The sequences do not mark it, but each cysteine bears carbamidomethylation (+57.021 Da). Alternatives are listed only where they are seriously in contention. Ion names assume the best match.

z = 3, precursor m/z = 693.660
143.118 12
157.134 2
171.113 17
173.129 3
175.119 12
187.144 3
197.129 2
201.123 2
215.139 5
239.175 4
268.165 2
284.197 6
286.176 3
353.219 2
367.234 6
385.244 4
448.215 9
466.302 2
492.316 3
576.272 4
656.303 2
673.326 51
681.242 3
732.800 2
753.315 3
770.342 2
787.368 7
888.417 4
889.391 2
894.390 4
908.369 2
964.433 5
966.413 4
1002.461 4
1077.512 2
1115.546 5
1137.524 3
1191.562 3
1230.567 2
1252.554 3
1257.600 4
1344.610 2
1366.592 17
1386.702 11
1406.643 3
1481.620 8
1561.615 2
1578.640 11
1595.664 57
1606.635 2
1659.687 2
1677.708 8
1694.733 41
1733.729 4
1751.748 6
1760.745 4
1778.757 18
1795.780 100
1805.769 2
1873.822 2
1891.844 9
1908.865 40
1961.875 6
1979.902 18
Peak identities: 175.119 y1; 448.215 y4; 576.272 y5; 673.326 y6; 787.368 y7; 888.417 y8; 1002.461 y9; 1115.546 y10; 1230.567 y11; 1344.610 y12; 1481.620 y13; 1595.664 y14; 1694.733 y15; 1795.780 y16; 1908.865 y17; 1979.902 y18; 171.113 b2; 284.197 b3; 385.244 b4; 964.433 b9; 1077.512 b10; 1191.562 b11; 1406.643 b13; 656.303 y6-NH3; 770.342 y7-NH3; 732.800 y13-NH3++; 1578.640 y14-NH3; 1677.708 y15-NH3; 1778.757 y16-NH3; 889.391 y16-H2O++; 1891.844 y17-NH3; 1961.875 y18-H2O; 367.234 b4-H2O; 466.302 b5-H2O; 143.118 a2; 173.129 TV-CO internal; 187.144 IT-CO internal; 197.129 IT-H2O internal; 201.123 TV internal; 215.139 IT internal; 268.165 AIT-H2O internal; 286.176 AIT internal
Candidates, best first:
#1 VAITVNDNDLNTNPQGTDR with a sodium ion in place of a proton (+21.982 Da); the site is not settled 90%
Organism: Nitrososphaera viennensis

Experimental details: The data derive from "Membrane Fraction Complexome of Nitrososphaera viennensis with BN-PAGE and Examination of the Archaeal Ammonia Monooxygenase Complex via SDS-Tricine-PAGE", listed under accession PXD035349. The specimen is from Nitrososphaera viennensis EN76. Conditions of this sample: strain: EN76; material: membrane fraction; medium: freshwater medium with ammonium chloride and pyruvate; setting: continuous bioreactor culture; extract: n-dodecyl-beta-D-maltoside solubilised membrane proteins, gel bands. The protease here was trypsin. What were the spectra measured on? Q Exactive HF. The software merged each recognised isotope cluster into one peak at charge 1.